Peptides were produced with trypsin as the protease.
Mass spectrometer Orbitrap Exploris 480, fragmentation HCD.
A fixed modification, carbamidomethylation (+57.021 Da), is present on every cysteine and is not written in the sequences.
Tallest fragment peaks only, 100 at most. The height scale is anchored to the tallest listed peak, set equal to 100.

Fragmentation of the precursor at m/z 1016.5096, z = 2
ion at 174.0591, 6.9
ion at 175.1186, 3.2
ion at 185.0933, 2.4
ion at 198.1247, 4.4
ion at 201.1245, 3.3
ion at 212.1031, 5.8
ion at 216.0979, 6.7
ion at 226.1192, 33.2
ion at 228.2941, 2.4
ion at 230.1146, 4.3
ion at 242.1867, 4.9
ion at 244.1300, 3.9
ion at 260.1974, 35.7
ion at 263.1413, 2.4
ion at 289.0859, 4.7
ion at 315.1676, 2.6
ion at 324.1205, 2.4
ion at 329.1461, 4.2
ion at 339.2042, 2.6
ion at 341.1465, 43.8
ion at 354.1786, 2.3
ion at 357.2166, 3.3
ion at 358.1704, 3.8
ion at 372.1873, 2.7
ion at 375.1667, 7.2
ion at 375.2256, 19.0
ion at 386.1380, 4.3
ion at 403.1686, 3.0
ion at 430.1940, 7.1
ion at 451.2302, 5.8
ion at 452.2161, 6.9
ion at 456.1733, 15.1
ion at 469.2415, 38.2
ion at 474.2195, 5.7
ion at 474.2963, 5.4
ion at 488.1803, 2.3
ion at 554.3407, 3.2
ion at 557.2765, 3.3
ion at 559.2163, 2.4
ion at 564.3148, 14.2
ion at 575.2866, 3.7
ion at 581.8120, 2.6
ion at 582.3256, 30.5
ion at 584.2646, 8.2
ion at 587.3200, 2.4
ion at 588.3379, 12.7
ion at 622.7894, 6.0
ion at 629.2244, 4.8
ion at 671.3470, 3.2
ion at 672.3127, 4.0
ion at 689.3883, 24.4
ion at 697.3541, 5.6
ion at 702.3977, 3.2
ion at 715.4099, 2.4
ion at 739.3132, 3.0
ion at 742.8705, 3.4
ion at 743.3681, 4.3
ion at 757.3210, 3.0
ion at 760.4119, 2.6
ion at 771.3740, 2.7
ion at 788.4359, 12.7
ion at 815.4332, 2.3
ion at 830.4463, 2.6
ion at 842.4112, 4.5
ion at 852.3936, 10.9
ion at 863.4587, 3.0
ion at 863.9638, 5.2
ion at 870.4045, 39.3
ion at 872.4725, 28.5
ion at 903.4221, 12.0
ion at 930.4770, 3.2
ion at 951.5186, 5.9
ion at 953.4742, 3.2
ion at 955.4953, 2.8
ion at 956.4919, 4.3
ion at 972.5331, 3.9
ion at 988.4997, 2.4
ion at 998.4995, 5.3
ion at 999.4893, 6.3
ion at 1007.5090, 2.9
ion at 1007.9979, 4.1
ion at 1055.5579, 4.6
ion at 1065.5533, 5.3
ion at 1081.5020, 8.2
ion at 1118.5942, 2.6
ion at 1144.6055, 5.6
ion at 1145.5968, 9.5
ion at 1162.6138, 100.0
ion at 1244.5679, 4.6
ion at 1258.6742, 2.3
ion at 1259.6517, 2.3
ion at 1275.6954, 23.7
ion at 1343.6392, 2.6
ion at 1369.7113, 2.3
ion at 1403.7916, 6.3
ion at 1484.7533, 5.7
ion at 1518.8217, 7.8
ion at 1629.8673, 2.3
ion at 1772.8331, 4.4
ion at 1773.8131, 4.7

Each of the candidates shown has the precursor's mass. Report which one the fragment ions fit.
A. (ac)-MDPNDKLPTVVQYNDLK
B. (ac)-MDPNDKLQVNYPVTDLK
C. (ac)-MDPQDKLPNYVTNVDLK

(C)

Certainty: confident
Peaks accounted for:
  174.06 b(1)
  198.12 PQ-28 internal
  201.12 VT internal
  212.10 PN internal
  216.10 TN internal
  226.12 PQ internal
  242.19 y(2)-18
  244.13 DK internal
  260.20 y(2)
  263.14 YV internal
  289.09 b(2)
  315.17 VTN internal
  329.15 NVD internal
  341.15 DPQ internal
  357.22 y(3)-18
  372.19 QDK internal
  375.17 PNY internal
  375.23 y(3)
  386.14 b(3)
  430.19 TNVD internal
  456.17 DPQD internal
  469.24 PQDK internal
  474.30 y(4)
  575.29 PNYVT internal
  581.81 y(10)^2+
  582.33 PQDKL internal
  588.34 y(5)
  622.79 b(10)^2+
  629.22 b(5)
  672.31 b(11)^2+
  689.39 y(6)
  702.40 y(12)^2+
  739.31 b(6)-18
  757.32 b(6)
  815.43 y(14)-17^2+
  842.41 a(7)
  852.39 b(7)-18
  863.46 y(15)-18^2+
  863.96 y(15)-17^2+
  870.40 b(7)
  872.47 y(15)^2+
  951.52 y(8)
  1007.51 p-18^2+
  1008.00 p-17^2+
  1065.55 y(9)
  1081.50 b(9)
  1144.61 y(10)-18
  1145.60 y(10)-17
  1162.61 y(10)
  1244.57 b(10)
  1258.67 y(11)-17
  1275.70 y(11)
  1343.64 b(11)
  1403.79 y(12)
  1518.82 y(13)
  1629.87 y(14)-17
  1772.83 b(15)